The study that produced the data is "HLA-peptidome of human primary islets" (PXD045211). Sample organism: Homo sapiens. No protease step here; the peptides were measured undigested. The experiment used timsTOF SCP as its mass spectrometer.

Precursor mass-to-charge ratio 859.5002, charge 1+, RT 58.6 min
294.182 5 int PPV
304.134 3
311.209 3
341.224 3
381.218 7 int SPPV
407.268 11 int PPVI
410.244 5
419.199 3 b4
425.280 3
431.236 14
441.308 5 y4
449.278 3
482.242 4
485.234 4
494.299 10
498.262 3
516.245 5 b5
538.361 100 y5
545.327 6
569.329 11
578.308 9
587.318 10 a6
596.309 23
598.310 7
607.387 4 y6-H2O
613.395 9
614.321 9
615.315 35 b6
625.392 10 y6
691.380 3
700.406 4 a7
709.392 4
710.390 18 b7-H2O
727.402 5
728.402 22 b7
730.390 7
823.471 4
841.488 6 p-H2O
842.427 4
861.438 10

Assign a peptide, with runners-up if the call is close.
FSSPPVIL (confidence 0.99)

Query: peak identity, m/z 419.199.
m/z 419.199 corresponds to b4, i.e. the first 4 residues (FSSP), charge 1+.

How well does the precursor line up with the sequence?
The error is +9.1 ppm relative to the theoretical m/z of 859.4924.

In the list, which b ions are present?
b4, b5, b6 and b7.

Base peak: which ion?
The peak at m/z 538.361 is assigned to y5, which represents the last 5 residues (PPVIL), charge 1+.